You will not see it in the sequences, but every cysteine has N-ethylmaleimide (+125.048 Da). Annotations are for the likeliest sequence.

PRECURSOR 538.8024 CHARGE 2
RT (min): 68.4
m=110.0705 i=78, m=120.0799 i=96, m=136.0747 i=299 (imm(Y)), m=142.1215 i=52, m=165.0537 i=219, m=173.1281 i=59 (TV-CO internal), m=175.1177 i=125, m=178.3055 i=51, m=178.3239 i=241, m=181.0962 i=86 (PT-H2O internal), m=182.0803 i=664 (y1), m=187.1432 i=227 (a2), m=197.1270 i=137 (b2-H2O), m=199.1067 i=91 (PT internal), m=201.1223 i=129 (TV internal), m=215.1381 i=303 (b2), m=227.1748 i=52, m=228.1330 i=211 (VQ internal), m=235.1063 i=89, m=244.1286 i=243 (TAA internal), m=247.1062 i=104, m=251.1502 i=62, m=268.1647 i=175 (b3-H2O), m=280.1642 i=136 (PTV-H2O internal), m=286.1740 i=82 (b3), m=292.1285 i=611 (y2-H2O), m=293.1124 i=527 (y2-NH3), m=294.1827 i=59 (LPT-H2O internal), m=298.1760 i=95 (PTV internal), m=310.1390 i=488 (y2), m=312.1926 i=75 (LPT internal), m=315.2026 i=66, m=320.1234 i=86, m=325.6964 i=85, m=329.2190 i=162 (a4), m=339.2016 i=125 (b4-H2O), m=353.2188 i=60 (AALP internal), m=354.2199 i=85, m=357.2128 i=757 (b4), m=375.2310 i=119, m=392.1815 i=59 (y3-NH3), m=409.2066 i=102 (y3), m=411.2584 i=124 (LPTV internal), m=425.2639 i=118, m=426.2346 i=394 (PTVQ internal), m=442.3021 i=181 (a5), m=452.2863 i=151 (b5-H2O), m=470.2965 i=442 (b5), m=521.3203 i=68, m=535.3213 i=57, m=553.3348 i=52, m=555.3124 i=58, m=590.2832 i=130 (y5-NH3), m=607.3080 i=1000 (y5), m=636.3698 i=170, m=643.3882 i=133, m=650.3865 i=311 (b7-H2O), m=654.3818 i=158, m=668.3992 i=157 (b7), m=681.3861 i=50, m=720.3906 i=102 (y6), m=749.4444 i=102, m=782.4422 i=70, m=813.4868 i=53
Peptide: ITAALPTVQY
Conf.: near certain, 99%
Calculated monoisotopic mass: 1075.5914 Da
Precursor error: -1.0 ppm
Explained intensity: 77%
Cleavages seen: 7 of 9
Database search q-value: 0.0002
Order not shown by the fragments: I1-T2, P6-T7

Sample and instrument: Species in the dataset: Yarrowia lipolytica and Rhodotorula toruloides. Conditions of this sample: strain: IFO0880; material: cells; method: label-free data-dependent acquisition, Orbitrap Fusion Lumos. Enzyme used for proteolysis: trypsin. Fragmented by HCD.